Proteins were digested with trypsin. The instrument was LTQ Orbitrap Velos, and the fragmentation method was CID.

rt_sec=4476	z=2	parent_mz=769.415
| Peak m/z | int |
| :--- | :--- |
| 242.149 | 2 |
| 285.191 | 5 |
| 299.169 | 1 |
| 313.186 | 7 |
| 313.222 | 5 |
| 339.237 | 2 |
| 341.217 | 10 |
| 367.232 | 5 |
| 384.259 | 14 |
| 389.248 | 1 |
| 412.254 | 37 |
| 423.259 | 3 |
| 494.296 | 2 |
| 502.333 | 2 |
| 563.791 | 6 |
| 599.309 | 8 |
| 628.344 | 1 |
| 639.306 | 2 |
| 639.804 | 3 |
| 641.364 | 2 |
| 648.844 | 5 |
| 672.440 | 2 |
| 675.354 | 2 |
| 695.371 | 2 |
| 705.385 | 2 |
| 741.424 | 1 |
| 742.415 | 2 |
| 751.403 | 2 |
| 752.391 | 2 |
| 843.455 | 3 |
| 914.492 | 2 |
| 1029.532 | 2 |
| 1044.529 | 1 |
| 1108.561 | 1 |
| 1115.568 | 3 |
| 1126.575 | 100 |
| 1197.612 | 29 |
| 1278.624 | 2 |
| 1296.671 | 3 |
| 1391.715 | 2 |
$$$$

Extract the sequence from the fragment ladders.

In neutral form, the 2+ precursor at m/z 769.415 has a mass of 1536.815 Da.

y ions: C-terminus first, starting mass water plus a proton (19.018):
y ion 423.259: +404.241 = residues left unassigned
y ion 494.296: +71.037 = A
y ion 641.364: +147.068 = F
y ion 742.415: +101.051 = T
y ion 843.455: +101.040 = T
y ion 914.492: +71.037 = A
y ion 1126.575: +212.083 = a gap consistent with D + P
y ion 1197.612: +71.037 = A
y ion 1296.671: +99.059 = V
From: last y ion; to: whole peptide (MH+); difference: 241.15 = a gap consistent with L/I + Q

b ions: N-terminus first, starting mass one proton (1.007):
b ion 242.149: +241.142 = a gap consistent with L/I + Q
b ion 341.217: +99.068 = V
b ion 412.254: +71.037 = A
b ion 695.371: +283.117 = a gap consistent with P + W
b ion 1044.529: +349.158 = a gap consistent with W + Y
b ion 1115.568: +71.039 = A
b ion 1278.624: +163.056 = Y
b ion 1391.715: +113.091 = L/I
Mass difference, last b ion to MH+ minus H2O: 128.10 = K

Combined: [241.142 Da]VA[212.083 Da]ATTFAYLK. These steps give only the mass of each gap. Mass does not tell L from I, so L stands for either.

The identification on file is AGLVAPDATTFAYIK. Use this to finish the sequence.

241.142 = AGL (calculated 241.143)
212.083 = PD (calculated 212.080)
The peptide's calculated mass is 1536.819 Da.

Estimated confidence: 99%
Interpreted peaks: b3+ (242.149); a4+ (313.222); b4+ (341.217); a5+ (384.259); b5+ (412.254); y3+ (423.259); y4+ (494.296); y10++ (563.791); y11++ (599.309); y5+ (641.364); y12++ (648.844); b8+ (695.371); y13++ (705.385); y6+ (742.415); y7+ (843.455); y8+ (914.492); b11+ (1044.529); y10-H2O+ (1108.561); b12+ (1115.568); y10+ (1126.575); y11+ (1197.612); b13+ (1278.624); y12+ (1296.671); b14+ (1391.715)